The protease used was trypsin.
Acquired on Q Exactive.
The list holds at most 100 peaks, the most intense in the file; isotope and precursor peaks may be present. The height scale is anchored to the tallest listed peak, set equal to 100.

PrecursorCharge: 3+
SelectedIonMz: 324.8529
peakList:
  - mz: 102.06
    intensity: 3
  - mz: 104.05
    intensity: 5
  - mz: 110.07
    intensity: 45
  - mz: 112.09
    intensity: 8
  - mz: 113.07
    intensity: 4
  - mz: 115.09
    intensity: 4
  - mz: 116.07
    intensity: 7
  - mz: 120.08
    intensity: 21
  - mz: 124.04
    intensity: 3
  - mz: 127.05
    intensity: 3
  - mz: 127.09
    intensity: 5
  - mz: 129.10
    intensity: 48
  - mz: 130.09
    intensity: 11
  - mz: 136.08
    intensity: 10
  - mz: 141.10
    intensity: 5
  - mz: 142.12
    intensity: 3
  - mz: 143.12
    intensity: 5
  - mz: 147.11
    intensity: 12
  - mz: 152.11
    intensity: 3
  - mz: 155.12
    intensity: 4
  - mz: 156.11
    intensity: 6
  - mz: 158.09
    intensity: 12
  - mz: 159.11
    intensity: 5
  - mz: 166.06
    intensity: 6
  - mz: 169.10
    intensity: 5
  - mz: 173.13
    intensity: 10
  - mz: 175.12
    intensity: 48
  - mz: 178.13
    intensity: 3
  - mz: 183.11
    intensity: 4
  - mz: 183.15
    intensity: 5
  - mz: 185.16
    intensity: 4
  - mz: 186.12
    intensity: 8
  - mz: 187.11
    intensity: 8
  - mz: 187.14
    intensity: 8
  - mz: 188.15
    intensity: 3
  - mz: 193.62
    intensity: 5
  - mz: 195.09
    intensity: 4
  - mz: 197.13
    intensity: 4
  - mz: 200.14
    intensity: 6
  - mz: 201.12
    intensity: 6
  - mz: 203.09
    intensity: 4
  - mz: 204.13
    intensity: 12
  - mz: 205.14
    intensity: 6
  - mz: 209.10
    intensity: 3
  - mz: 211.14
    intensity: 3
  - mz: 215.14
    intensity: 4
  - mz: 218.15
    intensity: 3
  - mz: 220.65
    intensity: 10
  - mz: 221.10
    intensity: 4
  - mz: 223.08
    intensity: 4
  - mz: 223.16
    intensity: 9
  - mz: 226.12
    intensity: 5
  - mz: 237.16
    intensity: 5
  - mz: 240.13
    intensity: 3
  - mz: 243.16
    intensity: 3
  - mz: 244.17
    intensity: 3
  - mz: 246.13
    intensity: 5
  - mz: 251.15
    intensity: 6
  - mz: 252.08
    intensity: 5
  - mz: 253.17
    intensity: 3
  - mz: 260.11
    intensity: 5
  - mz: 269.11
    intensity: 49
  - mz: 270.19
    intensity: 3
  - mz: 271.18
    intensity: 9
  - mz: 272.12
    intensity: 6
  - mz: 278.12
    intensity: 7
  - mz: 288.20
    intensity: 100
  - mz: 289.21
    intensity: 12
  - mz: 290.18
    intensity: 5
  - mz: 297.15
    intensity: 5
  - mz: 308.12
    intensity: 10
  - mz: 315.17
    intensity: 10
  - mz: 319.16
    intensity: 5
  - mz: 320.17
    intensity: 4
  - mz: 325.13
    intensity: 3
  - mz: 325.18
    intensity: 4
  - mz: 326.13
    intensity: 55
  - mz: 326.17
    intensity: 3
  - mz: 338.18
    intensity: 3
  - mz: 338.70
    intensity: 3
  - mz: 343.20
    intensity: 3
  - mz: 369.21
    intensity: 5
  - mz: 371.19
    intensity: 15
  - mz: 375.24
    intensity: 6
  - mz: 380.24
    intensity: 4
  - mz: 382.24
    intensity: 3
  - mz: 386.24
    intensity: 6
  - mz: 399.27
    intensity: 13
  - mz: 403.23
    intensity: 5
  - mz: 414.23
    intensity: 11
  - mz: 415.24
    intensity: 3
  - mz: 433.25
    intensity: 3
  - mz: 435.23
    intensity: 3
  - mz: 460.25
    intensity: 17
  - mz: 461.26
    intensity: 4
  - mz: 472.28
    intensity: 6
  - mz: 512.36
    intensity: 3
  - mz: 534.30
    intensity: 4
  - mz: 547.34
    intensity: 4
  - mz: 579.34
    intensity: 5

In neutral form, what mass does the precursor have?
The expression (m/z − 1.00728) × 3 evaluates to 971.537 Da.

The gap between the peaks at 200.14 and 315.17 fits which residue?
Observed 115.03, residue mass 115.03, matched to aspartate (D).

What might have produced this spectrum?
{"AKDVVGDLR": "confident"}

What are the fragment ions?
112.09: immonium R-NH3
158.09: y1-NH3
175.12: y1
183.11: b2-NH3
200.14: b2
270.19: y2-H2O
271.18: y2-NH3
272.12: internal-VGD
288.20: y2
289.21: y2 isotope
297.15: b3-H2O
315.17: b3
343.20: internal-KDV
371.19: internal-DVVG
386.24: a4
403.23: y3
414.23: b4
415.24: b4 isotope
460.25: y4
461.26: y4 isotope